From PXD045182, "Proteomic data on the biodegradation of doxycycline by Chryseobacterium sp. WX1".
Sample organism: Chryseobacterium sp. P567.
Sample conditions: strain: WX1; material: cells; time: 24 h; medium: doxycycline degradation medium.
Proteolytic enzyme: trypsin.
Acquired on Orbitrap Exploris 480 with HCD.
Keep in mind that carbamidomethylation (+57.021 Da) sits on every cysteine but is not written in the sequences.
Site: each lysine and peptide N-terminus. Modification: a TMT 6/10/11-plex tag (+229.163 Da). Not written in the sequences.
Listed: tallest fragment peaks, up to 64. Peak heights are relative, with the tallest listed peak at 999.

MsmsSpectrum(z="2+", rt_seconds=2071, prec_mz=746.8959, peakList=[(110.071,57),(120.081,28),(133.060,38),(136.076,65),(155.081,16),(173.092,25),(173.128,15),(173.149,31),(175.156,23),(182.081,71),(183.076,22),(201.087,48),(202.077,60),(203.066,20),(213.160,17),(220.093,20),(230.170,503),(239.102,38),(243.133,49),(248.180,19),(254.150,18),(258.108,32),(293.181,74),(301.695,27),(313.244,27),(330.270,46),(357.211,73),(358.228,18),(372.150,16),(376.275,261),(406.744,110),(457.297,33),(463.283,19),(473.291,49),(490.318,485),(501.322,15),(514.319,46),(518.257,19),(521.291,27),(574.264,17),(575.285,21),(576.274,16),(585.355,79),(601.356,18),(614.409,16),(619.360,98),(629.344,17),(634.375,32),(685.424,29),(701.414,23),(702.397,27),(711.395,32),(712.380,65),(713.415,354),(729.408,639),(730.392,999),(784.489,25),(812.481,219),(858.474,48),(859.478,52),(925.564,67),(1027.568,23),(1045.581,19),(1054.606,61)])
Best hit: AGVGAQVLEAEGY [99%]
Formula: C63[13C]4H106N15[15N]O22 | Mass error: +0.0 ppm | Share of listed intensity explained: 28% | Cleavages seen: 10 of 12 | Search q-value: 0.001 | Protein match: DUF937 domain-containing protein (EU348_08315, A0A411DLC9) | Position in protein: 403-415 | Neutral mass: 1491.777 Da
Marked peaks: {"Y immonium": 136.076, "y1": 182.081, "intact tag": 230.170, "y2": 239.102, "b2": 358.228, "b3": 457.297, "b4": 514.319, "b5": 585.355, "b6": 713.415, "a7": 784.489, "b7": 812.481, "b8": 925.564, "b9": 1054.606}